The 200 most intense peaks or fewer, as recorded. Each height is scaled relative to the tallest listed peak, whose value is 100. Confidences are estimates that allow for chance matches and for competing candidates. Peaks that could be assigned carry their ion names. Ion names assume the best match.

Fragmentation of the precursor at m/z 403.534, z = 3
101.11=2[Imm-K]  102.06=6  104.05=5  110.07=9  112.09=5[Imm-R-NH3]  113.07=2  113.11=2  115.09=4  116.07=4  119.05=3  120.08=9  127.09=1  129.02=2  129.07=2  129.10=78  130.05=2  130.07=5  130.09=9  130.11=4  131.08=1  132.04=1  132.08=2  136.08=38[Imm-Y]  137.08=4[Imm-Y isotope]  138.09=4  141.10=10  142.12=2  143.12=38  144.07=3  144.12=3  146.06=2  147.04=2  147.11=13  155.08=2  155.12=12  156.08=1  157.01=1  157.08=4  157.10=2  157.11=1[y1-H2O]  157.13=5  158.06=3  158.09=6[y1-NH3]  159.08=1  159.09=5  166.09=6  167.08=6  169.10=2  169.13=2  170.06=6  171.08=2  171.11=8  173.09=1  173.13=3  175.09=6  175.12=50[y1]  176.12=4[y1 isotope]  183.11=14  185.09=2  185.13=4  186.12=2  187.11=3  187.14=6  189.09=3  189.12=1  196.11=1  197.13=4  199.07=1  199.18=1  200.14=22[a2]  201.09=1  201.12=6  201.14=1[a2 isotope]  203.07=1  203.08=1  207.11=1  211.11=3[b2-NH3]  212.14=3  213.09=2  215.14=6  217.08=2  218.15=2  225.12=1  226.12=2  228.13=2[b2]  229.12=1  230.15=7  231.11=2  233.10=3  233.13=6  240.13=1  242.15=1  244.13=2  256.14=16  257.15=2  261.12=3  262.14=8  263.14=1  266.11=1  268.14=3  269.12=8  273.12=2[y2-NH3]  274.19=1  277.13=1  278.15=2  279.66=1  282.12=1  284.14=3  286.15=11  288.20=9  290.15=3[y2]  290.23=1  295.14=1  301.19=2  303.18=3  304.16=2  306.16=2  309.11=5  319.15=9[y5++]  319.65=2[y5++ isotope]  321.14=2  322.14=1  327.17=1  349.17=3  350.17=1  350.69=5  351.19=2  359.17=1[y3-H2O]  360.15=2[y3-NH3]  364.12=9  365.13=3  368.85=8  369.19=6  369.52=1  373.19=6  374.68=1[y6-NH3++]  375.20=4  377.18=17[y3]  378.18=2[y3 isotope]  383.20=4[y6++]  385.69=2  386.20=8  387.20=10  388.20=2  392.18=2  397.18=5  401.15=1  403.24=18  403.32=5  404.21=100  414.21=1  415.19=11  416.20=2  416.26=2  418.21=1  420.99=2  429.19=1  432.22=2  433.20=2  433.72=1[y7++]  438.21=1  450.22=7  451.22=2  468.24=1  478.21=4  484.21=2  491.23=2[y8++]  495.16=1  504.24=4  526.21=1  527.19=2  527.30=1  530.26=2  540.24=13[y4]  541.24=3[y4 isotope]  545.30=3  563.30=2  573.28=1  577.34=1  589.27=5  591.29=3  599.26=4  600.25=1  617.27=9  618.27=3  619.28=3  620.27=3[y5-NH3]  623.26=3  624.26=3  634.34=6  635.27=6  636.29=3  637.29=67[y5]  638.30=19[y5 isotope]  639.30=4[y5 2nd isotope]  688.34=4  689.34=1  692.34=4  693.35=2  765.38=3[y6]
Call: NLDTKPYSDR (confident)
Mods: none | Share of listed intensity explained: 27% | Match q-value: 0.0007 | Observed mass: 1207.580 Da | Termini: one end was not made by the enzyme

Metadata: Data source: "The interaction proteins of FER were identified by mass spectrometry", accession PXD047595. Organism of origin: Arabidopsis thaliana. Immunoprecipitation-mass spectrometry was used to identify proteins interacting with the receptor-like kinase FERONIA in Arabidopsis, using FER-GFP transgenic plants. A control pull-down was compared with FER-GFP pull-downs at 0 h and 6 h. Recorded for this sample: genotype: FER-GFP transgenic; treatment: FER-GFP pull-down. The proteins underwent trypsin digestion. Fragmentation by HCD; spectra measured on Q Exactive Plus.